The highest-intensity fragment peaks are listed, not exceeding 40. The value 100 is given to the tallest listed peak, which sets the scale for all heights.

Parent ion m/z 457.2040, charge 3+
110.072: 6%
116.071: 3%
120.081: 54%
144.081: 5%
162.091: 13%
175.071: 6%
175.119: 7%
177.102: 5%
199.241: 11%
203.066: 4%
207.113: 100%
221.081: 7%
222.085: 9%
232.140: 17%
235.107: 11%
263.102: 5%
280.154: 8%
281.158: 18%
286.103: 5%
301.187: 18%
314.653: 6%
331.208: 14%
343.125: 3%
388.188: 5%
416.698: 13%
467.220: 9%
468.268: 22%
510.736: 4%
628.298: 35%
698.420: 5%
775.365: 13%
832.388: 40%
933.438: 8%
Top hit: SFDSTGFC[Carbamidomethyl]HVGR, probability 99%
Elemental formula: C58H84N18O19S
Precursor mass error: +1.5 ppm
Share of listed intensity explained: 78%
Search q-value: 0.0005
Neutral mass: 1368.590 Da
Cleavage: one end was not made by the enzyme
Labelled peaks:
110.072: 6% (imm H)
116.071: 3% (unknown)
120.081: 54% (imm F)
144.081: 5% (unknown)
162.091: 13% (unknown)
175.071: 6% (DS-CO internal)
175.119: 7% (y1)
177.102: 5% (unknown)
199.241: 11% (unknown)
203.066: 4% (DS internal)
207.113: 100% (a2)
221.081: 7% (unknown)
222.085: 9% (unknown)
232.140: 17% (y2)
235.107: 11% (b2)
263.102: 5% (FD internal)
280.154: 8% (unknown)
281.158: 18% (unknown)
286.103: 5% (unknown)
301.187: 18% (unknown)
314.653: 6% (y5²⁺)
331.208: 14% (y3)
343.125: 3% (unknown)
388.188: 5% (y6²⁺)
416.698: 13% (y7²⁺)
467.220: 9% (y8²⁺)
468.268: 22% (y4)
510.736: 4% (y9²⁺)
628.298: 35% (y5)
698.420: 5% (unknown)
775.365: 13% (y6)
832.388: 40% (y7)
933.438: 8% (y8)

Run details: The sample material stems from Rattus norvegicus. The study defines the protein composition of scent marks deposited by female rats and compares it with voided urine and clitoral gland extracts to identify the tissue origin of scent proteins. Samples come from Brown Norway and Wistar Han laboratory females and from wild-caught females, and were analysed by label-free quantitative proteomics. Experimental condition: method: nanoLC-MS/MS, data-dependent acquisition, label-free. Peptides were produced with trypsin as the protease.